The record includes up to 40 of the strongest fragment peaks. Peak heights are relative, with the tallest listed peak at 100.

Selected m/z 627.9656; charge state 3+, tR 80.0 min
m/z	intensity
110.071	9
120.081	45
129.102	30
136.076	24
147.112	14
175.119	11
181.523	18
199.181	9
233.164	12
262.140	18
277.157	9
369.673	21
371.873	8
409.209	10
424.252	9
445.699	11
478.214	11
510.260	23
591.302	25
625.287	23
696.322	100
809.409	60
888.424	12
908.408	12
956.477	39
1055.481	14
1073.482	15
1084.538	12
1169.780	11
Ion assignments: [(147.112, "y1"), (262.140, "y2"), (409.209, "y3"), (510.260, "y4"), (625.287, "y5"), (696.322, "y6"), (809.409, "y7"), (956.477, "y8"), (478.214, "b4"), (591.302, "b5"), (369.673, "b6^2"), (1073.482, "b9"), (129.102, "y1-H2O"), (908.408, "b8-H2O"), (1055.481, "b9-H2O"), (120.081, "Imm-F")]
Proposed peptide: KSMMIM(ox)TSFIADTFDK
Confidence in the match: 98%
Molecular formula: C82H132N18O26S3 | Theoretical neutral mass: 1880.8722 Da | Error: +1.5 ppm | Explained intensity: 75% | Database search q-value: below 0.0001

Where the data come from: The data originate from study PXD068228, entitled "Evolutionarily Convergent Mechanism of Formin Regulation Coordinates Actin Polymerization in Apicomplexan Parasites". The sample under study is from Toxoplasma gondii ME49. Sample details: strain: ME49; extract: in-gel tryptic digest. The protease here was trypsin. Mass spectrometer: Orbitrap Eclipse.